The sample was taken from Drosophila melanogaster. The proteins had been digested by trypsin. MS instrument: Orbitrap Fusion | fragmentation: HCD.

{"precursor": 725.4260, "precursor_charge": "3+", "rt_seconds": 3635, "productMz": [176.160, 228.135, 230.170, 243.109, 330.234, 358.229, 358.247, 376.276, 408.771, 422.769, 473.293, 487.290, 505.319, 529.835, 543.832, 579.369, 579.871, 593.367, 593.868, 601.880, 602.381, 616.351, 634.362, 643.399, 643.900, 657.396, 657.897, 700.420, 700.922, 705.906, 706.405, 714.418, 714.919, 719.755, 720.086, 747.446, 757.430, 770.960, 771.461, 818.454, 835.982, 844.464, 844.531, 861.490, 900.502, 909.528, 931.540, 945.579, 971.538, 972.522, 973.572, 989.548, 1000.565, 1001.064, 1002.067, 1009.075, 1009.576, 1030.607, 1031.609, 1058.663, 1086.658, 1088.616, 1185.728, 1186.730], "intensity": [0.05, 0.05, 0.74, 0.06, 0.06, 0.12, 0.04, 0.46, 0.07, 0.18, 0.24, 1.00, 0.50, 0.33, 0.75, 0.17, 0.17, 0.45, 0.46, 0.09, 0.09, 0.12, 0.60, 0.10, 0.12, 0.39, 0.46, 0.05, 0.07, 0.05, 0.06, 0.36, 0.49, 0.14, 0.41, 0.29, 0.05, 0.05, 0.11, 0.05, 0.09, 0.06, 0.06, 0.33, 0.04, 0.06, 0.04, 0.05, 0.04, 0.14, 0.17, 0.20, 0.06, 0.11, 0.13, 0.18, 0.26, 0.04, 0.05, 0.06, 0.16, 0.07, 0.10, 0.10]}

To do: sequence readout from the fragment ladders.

Precursor (3+) at m/z 725.4260: neutral mass 2173.256 Da.

From the C-terminus, the y series, with water plus one proton (19.018) as its origin:
y1 376.276: +357.258 = K(+229.16)
y2 505.319: +129.043 = E
y3 634.362: +129.043 = E
y4 747.446: +113.084 = L/I
y5 861.490: +114.044 = N
y6 989.548: +128.058 = Q
y7 1088.616: +99.068 = V
From the last y ion to the intact peptide (MH+): 1085.65 = a gap of unknown composition

b series (read from the N-terminus; start 1.007, a proton):
b1 358.229: +357.222 = Q with the terminal +229.16
b3 844.531: +486.302 = a gap (could be E + K(+229.16), in either order)
b4 973.572: +129.041 = E
b5 1086.658: +113.086 = L/I
b6 1185.728: +99.070 = V

Combined: [+229.1629]-Q[gap 486.302]ELVQNLEEK[+229.1629]. These steps give only the mass of each gap. Any L could be I.

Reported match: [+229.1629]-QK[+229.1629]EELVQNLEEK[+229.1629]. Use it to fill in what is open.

K[+229.1629]E weighs 486.300, for the gap of 486.302.
Peptide mass: 2173.256 Da (calculated).

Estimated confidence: confident
What each peak is:
376.28  y1
505.32  y2
634.36  y3
747.45  y4
861.49  y5
989.55  y6
1088.62  y7
358.23  b1
358.25  b2^2
844.53  b3
422.77  b3^2
973.57  b4
487.29  b4^2
1086.66  b5
543.83  b5^2
1185.73  b6
593.37  b6^2
657.40  b7^2
714.42  b8^2
770.96  b9^2
616.35  y3-H2O
844.46  y5-NH3
971.54  y6-H2O
972.52  y6-NH3
705.91  b8-NH3^2
330.23  a1
945.58  a4
1058.66  a5
719.76  precursor-NH3^3
228.14  int VQ
243.11  int QN
230.17  intact tag
593.87  b6^2 13C
657.90  b7^2 13C
706.41  b8-NH3^2 13C
714.92  b8^2 13C
1186.73  b6 13C